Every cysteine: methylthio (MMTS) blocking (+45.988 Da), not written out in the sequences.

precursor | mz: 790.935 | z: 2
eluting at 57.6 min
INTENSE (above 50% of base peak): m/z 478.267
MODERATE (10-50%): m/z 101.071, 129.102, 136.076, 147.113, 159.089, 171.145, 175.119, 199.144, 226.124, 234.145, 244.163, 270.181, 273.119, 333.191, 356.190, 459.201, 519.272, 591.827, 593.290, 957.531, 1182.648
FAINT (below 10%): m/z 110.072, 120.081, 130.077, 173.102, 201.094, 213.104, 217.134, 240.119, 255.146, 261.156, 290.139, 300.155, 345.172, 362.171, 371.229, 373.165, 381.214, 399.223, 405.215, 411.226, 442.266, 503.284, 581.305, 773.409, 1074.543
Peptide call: VVAEPQVQQVQEVK
Match probability: 90%
Chemical formula: C69H117N19O23
Calculated monoisotopic mass: 1579.8570 Da
Share of listed intensity explained: 47%
Backbone bonds with an ion: 6 of 13
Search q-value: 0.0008
Protein match: La ribonucleoprotein 4B (LARP4B, A0A8V0XPF9)
Species: Gallus gallus
Order not shown by the fragments: P5-Q6, V7-V10, Q11-V13
Peak identities: 478.267 b5-H2O; 1182.648 y10; 199.144 b2; 591.827 y10^2; 270.181 b3; 147.113 y1; 101.071 imm(Q); 129.102 y1-H2O; 957.531 y8; 356.190 int. QVQ; 300.155 int. VAE; 503.284 y4; 581.305 int. PQVQQ; 399.223 b4; 371.229 a4; 381.214 b4-H2O

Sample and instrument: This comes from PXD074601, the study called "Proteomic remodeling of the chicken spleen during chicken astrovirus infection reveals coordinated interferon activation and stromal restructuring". The sample under study is from Gallus gallus. Sample conditions: strain: specific-pathogen-free White Leghorn; material: spleen; time: 4 days post-infection. The sample was digested using trypsin. MS/MS acquired on Q Exactive.